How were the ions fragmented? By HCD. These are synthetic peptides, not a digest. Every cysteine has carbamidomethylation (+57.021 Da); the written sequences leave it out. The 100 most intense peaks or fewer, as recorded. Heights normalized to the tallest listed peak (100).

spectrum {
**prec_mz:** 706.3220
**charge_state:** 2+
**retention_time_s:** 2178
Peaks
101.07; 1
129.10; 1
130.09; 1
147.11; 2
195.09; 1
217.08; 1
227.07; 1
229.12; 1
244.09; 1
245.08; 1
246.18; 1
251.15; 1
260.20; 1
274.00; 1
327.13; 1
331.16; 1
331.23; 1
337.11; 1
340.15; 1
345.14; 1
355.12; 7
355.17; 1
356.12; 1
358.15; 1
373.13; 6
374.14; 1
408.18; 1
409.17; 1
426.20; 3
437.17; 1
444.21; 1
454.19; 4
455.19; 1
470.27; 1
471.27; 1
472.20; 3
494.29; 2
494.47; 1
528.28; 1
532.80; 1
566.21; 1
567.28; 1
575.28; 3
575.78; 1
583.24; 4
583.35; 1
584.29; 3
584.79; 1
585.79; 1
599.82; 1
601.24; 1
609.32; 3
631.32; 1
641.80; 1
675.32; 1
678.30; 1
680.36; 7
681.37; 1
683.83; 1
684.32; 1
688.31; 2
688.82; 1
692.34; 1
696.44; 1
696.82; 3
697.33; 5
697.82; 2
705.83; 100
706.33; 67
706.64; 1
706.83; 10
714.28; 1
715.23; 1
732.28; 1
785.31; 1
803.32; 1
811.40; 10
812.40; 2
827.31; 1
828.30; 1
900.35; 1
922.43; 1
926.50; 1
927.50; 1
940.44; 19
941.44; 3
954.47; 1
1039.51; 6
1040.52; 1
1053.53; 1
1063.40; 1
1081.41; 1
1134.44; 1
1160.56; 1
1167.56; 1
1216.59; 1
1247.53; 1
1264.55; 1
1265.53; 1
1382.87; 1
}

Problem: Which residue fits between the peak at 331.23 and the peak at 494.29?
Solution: A difference of 163.06 is observed; it matches tyrosine (Y), residue mass 163.06.

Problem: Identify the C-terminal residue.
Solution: Lysine, written K.

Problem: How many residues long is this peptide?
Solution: Peptide length = 12 residues.

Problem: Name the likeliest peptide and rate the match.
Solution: EDQVEMADYALK
Reliability: almost certain, 99%

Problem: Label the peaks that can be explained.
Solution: 147.11 is y1; 260.20 is y2; 331.23 is y3; 494.29 is y4; 609.32 is y5; 680.36 is y6; 811.40 is y7; 940.44 is y8; 1039.51 is y9; 1167.56 is y10; 584.29 is y10(2+); 641.80 is y11(2+); 245.08 is b2; 373.13 is b3; 472.20 is b4; 601.24 is b5; 732.28 is b6; 803.32 is b7; 1081.41 is b9; 1265.53 is b11; 129.10 is y1-H2O; 130.09 is y1-NH3; 922.43 is y8-H2O; 575.28 is y10-H2O(2+); 227.07 is b2-H2O; 355.12 is b3-H2O; 454.19 is b4-H2O; 583.24 is b5-H2O; 714.28 is b6-H2O; 785.31 is b7-H2O; 1063.40 is b9-H2O; 1134.44 is b10-H2O; 1247.53 is b11-H2O; 217.08 is a2; 345.14 is a3; 444.21 is a4; 697.82 is precursor-NH3(2+); 229.12 is internal-VE; 244.09 is internal-DQ; 101.07 is Q immonium; 374.14 is b3 13C; 575.78 is y10-H2O(2+) 13C; 584.79 is y10(2+) 13C; 681.37 is y6 13C; 941.44 is y8 13C; 1040.52 is y9 13C